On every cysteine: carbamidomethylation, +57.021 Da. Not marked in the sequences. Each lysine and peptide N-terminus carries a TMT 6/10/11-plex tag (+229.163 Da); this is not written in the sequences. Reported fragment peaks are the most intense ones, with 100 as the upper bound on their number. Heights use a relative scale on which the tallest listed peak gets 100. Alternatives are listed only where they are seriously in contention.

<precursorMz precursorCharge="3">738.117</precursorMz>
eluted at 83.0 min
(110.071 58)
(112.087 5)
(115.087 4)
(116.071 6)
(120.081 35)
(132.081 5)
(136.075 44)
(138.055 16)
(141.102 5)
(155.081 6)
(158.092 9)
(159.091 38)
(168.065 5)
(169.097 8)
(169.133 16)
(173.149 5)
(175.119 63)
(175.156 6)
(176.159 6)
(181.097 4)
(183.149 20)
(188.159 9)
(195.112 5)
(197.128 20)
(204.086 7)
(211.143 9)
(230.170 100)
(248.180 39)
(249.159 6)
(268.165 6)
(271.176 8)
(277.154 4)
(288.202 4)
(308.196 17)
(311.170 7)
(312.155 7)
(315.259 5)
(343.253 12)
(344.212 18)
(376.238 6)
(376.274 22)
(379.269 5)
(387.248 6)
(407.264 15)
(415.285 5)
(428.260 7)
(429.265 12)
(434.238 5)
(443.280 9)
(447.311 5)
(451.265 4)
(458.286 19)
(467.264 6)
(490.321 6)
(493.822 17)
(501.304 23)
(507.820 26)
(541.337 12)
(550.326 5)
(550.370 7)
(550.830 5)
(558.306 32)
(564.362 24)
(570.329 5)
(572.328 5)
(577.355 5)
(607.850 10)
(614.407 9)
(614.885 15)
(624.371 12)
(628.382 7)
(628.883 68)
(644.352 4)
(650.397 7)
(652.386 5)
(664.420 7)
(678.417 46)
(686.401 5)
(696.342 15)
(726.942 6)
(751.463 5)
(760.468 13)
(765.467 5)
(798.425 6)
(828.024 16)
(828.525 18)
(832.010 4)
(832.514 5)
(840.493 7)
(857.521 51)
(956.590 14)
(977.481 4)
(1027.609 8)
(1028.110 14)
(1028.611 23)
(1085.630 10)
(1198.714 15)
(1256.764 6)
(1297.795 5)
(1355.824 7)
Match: NVDKVLEVPPIVYLR, 99%
Mods: only the fixed ones; Molecular formula: C98[13C]8H176N22[15N]2O26; Calculated mass: 2211.3397 Da; Share of listed intensity explained: 51%; Cleavages seen: 13 of 14; Precursor neutral mass: 2211.329 Da; Order not fixed by the main ion series: P10-I11
Fragment matches: 112.087 [R-NH3 immonium], 136.075 [Y immonium], 158.092 [y1-NH3], 175.119 [y1], 230.170 [intact tag], 271.176 [y2-NH3], 288.202 [y2], 308.196 [internal-PPI], 344.212 [b1], 407.264 [internal-VPPI], 415.285 [a2], 429.265 [y7^2], 434.238 [y3-NH3], 443.280 [b2], 451.265 [y3], 458.286 [b4^2], 507.820 [b5^2], 558.306 [b3], 564.362 [b6^2], 570.329 [internal-PPIVY], 628.883 [b7^2], 678.417 [b8^2], 726.942 [b9^2], 760.468 [y6], 828.024 [y12^2], 828.525 [y12^2+i], 832.010 [b11^2], 832.514 [b11^2+i], 840.493 [y7-NH3], 857.521 [y7], 956.590 [y8], 1085.630 [y9], 1198.714 [y10], 1256.764 [b7], 1297.795 [y11], 1355.824 [b8]

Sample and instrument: This sample is of Mus musculus origin. Conditions of this sample: material: CD4+ T cell blasts; extract: streptavidin affinity purification; mixed: p110δ-AviTag vs control pull-down, unstimulated vs TCR-stimulated. Proteins were proteolysed with trypsin. Peptides were fragmented with HCD and the spectra were recorded on Q Exactive Plus.